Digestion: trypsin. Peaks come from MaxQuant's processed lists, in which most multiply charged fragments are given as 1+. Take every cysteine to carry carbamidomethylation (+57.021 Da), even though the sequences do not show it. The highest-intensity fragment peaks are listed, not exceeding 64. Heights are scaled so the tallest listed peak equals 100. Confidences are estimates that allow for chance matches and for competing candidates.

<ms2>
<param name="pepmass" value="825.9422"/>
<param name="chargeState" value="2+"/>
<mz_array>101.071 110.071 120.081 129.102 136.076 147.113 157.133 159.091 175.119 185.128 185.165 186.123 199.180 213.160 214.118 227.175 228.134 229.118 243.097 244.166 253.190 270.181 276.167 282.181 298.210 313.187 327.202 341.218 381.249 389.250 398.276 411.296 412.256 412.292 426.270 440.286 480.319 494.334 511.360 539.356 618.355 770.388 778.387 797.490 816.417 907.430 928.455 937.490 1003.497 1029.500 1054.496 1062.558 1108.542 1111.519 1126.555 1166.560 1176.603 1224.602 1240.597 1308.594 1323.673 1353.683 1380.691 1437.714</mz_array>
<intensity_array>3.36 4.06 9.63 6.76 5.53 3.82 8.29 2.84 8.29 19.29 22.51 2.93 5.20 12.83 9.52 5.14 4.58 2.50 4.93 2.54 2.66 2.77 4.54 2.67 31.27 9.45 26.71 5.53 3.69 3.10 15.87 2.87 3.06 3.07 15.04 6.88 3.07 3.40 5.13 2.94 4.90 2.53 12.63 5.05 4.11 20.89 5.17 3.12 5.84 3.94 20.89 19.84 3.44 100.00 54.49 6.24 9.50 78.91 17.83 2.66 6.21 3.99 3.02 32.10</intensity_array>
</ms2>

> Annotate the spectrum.
y1 = 175.119; y2 = 276.167; y6 = 770.388; y8 = 928.455; y9 = 1029.500; y10 = 1126.555; y11 = 1240.597; y12 = 1353.683; b2 = 185.128; b3 = 298.210; b4 = 411.296; y10-CH4SO = 1062.558; y10-H2O = 1108.542; y11-CH4SO = 1176.603; a2 = 157.133; internal-LLN = 341.218; immonium Y = 136.076

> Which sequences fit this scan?
1) AILLNPTSAIM[Oxidation]YATR - 0.90
Probably co-isolated: VLGGVLGFECTQLTR [z=2] - b2 = 213.160; b3 = 270.181; b4 = 327.202; y3 = 389.250; b5 = 426.270; b6 = 539.356; y5 = 618.355; y6 = 778.387; y7 = 907.430; y8 = 1054.496; y9 = 1111.519; y10 = 1224.602; y11 = 1323.673; y12 = 1380.691; y13 = 1437.714